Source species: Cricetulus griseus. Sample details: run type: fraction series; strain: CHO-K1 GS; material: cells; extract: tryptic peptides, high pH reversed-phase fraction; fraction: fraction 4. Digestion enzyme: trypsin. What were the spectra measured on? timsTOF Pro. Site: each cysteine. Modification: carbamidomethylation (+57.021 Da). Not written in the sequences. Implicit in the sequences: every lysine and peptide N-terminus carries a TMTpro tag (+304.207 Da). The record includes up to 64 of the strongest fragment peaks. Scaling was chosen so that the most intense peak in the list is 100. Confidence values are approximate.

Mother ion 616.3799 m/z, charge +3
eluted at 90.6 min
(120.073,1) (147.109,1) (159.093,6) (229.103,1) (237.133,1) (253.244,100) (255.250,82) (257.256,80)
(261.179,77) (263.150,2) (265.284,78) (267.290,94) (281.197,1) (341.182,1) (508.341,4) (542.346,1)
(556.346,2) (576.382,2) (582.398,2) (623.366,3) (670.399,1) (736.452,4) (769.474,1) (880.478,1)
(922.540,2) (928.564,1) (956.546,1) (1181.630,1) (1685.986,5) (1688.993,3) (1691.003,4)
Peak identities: imm W = 159.093; y2 = 508.341; y4 = 736.452; y3 = 623.366; y5 = 922.540; b4^2 = 556.346; b6^2 = 670.399
Likeliest peptide: KTSWLDGK
Certainty: 0.80
Not ruled out: anything else, probability 0.20